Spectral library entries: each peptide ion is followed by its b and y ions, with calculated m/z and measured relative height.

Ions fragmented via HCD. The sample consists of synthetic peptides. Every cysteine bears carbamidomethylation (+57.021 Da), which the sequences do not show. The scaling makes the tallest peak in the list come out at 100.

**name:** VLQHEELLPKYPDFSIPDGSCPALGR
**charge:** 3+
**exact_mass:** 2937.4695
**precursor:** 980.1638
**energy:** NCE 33
peak 175.119 I=2 y1;
peak 213.160 I=3 b2;
peak 232.140 I=3 y2;
peak 337.176 I=1 y6 2+;
peak 341.218 I=3 b3;
peak 345.224 I=2 y3;
peak 416.262 I=1 y4;
peak 478.277 I=7 b4;
peak 513.314 I=10 y5;
peak 515.243 I=16 y10 2+;
peak 530.295 I=1 b9 2+;
peak 571.785 I=1 y11 2+;
peak 607.320 I=10 b5;
peak 673.345 I=4 y6;
peak 675.874 I=3 b11 2+;
peak 736.362 I=17 b6;
peak 760.377 I=3 y7;
peak 781.914 I=1 b13 2+;
peak 794.875 I=1 y15 2+;
peak 817.398 I=40 y8;
peak 849.446 I=31 b7;
peak 876.406 I=2 y16 2+;
peak 898.965 I=1 b15 2+;
peak 932.425 I=10 y9;
peak 940.454 I=1 y17 2+;
peak 962.531 I=39 b8;
peak 988.980 I=4 y18 2+;
peak 1029.478 I=100 y10;
peak 1059.583 I=1 b9;
peak 1142.562 I=6 y11;
peak 1166.586 I=1 y21 2+;
peak 1187.678 I=1 b10;
peak 1229.594 I=7 y12;
peak 1299.636 I=1 y23 2+;
peak 1350.742 I=2 b11;
peak 1376.663 I=6 y13;
peak 1491.690 I=2 y14;
peak 1588.742 I=13 y15;
peak 1751.806 I=2 y16;
peak 1976.953 I=1 y18

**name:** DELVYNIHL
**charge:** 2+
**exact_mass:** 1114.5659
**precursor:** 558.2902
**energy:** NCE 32
peak 132.102 I=2 y1;
peak 245.077 I=100 b2;
peak 269.161 I=61 y2;
peak 358.161 I=27 b3;
peak 382.245 I=11 y3;
peak 457.229 I=2 b4;
peak 496.288 I=11 y4;
peak 659.351 I=52 y5;
peak 758.420 I=29 y6;
peak 871.504 I=16 y7

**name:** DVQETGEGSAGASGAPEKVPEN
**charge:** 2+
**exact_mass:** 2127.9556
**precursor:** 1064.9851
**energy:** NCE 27
peak 215.103 I=4 b2;
peak 262.103 I=3 y2;
peak 343.161 I=9 b3;
peak 359.156 I=100 y3;
peak 458.225 I=8 y4;
peak 472.204 I=9 b4;
peak 573.251 I=6 b5;
peak 586.320 I=5 y5;
peak 613.804 I=1 y13 2+;
peak 630.273 I=3 b6;
peak 759.316 I=6 b7;
peak 778.863 I=2 y17 2+;
peak 812.415 I=28 y7;
peak 816.337 I=3 b8;
peak 883.452 I=3 y8;
peak 893.908 I=2 y19 2+;
peak 903.369 I=2 b9;
peak 940.473 I=5 y9;
peak 957.937 I=2 y20 2+;
peak 974.406 I=3 b10;
peak 998.958 I=2 b21 2+;
peak 1027.505 I=7 y10;
peak 1031.428 I=3 b11;
peak 1098.543 I=2 y11;
peak 1102.465 I=4 b12;
peak 1155.564 I=8 y12;
peak 1226.601 I=4 y13;
peak 1313.633 I=2 y14;
peak 1317.555 I=6 b15;
peak 1370.655 I=5 y15;
peak 1556.719 I=3 y17

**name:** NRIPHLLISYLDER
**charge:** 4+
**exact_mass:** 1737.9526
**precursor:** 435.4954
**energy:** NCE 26
peak 175.119 I=33 y1;
peak 266.640 I=15 y4 2+;
peak 304.162 I=58 y2;
peak 309.677 I=21 b5 2+;
peak 366.219 I=47 b6 2+;
peak 419.188 I=100 y3;
peak 422.761 I=76 b7 2+;
peak 479.303 I=45 b8 2+;
peak 522.819 I=55 b9 2+;
peak 532.273 I=44 y4;
peak 604.351 I=11 b10 2+;
peak 618.347 I=14 b5;
peak 695.336 I=7 y5;
peak 731.431 I=5 b6

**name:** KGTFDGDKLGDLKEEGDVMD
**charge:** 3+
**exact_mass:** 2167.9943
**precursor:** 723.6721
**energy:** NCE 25
peak 134.045 I=8 y1;
peak 265.085 I=40 y2;
peak 481.751 I=4 b9 2+;
peak 549.267 I=6 b5;
peak 567.775 I=5 b11 2+;
peak 624.317 I=3 b12 2+;
peak 688.364 I=4 b13 2+;
peak 752.886 I=3 b14 2+;
peak 817.407 I=6 b15 2+;
peak 845.918 I=9 b16 2+;
peak 903.431 I=33 b17 2+;
peak 952.965 I=100 b18 2+;
peak 992.446 I=4 y18 2+;
peak 1018.486 I=7 b19 2+;
peak 1020.957 I=7 y19 2+;
peak 1207.515 I=3 y11

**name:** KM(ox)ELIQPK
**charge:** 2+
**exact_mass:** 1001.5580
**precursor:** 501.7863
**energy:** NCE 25
peak 147.113 I=5 y1;
peak 244.166 I=100 y2;
peak 276.138 I=11 b2;
peak 316.178 I=1 b5 2+;
peak 372.224 I=12 y3;
peak 380.207 I=4 b6 2+;
peak 405.180 I=4 b3;
peak 428.733 I=1 b7 2+;
peak 437.739 I=14 y7 2+;
peak 485.308 I=10 y4;
peak 518.264 I=6 b4;
peak 598.392 I=11 y5;
peak 631.348 I=16 b5;
peak 727.435 I=45 y6;
peak 759.407 I=48 b6;
peak 856.460 I=2 b7;
peak 874.470 I=74 y7

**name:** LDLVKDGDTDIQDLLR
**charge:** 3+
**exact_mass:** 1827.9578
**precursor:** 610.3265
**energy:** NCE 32
peak 175.119 I=38 y1;
peak 229.118 I=56 b2;
peak 288.203 I=11 y2;
peak 342.202 I=19 b3;
peak 401.287 I=18 y3;
peak 516.314 I=65 y4;
peak 536.761 I=8 b10 2+;
peak 644.373 I=100 y5;
peak 694.854 I=27 y12 2+;
peak 744.389 I=9 y13 2+;
peak 757.457 I=22 y6;
peak 800.931 I=12 y14 2+;
peak 856.441 I=9 b8;
peak 858.444 I=27 y15 2+;
peak 872.484 I=16 y7;
peak 973.531 I=11 y8;
peak 1072.516 I=56 b10;
peak 1260.607 I=9 y11